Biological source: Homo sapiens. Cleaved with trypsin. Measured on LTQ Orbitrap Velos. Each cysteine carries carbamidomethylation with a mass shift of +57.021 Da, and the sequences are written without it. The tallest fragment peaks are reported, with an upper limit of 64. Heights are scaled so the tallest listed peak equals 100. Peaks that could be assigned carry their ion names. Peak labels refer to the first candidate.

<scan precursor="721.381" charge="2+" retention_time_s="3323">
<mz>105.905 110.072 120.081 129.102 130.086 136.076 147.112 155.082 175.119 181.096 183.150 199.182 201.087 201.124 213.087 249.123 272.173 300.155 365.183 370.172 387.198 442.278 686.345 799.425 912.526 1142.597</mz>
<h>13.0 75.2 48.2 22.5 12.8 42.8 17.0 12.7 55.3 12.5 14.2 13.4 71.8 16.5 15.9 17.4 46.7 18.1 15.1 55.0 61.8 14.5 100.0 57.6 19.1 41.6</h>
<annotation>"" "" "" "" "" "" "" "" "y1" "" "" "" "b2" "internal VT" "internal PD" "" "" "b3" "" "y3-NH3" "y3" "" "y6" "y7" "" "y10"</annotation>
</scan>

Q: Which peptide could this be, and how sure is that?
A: EAVTEILGIEPDR (confident)

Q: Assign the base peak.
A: m/z 686.345 is labelled y6, which refers to the last 6 residues (GIEPDR), charge 1+.

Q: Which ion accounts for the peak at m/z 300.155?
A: It is b3 at m/z 300.155: the first 3 residues (EAV), charge 1+.